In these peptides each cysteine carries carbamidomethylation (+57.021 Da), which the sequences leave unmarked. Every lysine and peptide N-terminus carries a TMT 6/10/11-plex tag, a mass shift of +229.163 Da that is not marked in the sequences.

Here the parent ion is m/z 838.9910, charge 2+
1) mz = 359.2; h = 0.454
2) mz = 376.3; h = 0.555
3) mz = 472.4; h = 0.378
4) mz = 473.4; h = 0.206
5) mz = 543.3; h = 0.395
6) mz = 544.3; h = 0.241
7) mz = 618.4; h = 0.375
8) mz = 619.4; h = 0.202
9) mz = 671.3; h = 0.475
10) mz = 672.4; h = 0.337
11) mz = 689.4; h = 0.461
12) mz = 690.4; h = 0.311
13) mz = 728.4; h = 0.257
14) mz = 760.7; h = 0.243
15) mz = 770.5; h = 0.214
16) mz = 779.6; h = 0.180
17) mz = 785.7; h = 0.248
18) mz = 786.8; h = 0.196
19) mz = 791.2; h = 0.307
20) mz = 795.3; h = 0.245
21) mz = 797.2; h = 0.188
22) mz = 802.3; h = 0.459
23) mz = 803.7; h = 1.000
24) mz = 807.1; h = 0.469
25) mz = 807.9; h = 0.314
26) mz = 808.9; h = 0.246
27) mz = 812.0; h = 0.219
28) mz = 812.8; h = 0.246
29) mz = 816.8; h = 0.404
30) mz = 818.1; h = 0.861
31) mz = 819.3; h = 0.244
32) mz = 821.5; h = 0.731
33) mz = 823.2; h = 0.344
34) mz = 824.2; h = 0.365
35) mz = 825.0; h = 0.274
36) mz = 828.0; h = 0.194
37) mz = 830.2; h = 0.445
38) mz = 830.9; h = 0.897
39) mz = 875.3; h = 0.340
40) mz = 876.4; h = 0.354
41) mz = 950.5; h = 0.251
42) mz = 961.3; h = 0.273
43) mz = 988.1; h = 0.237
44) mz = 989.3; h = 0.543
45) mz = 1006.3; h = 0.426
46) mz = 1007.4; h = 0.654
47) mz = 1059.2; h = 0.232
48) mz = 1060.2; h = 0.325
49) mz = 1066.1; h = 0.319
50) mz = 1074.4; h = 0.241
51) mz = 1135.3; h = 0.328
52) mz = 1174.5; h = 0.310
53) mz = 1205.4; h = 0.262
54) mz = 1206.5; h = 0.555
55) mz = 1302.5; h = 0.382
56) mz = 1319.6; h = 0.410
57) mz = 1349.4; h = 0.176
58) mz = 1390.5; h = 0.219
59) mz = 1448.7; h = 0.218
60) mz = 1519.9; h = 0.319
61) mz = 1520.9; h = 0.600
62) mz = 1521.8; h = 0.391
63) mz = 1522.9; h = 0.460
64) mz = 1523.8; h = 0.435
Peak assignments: y1 +K 376.3; y3 +NQ 618.4; y4 +A 689.4; y5 +L 802.3; b1 +E 359.2; b2 +L 472.4; b3 +A 543.3; b4 +Q 671.3; b5 +G 728.4; b6 +F 875.3; prec-H2O++ 830.2; y3 M+1 619.4
Sequence: ELAQGFLANQK
Estimated probability: 0.99
PTMs: only the fixed ones
Error: +0.7 ppm
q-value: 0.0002
Protein: RB1-inducible coiled-coil protein 1 (RB1CC1, Q8TDY2)
Taxon: Homo sapiens
Observed mass: 1675.967 Da
Residues the ladder does not order: N9-Q10

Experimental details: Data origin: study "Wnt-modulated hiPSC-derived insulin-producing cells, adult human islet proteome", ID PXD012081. Source species: Homo sapiens. Sample conditions: run type: fraction series; material: hiPSC-derived pancreatic endocrine cells and adult pancreatic islets (mixed in TMT pool); extract: basic pH reversed-phase peptide fraction. Proteins were proteolysed with trypsin. Recorded with CID fragmentation (instrument: Orbitrap Fusion). Fragment masses are of low resolution, good to about 0.5 m/z.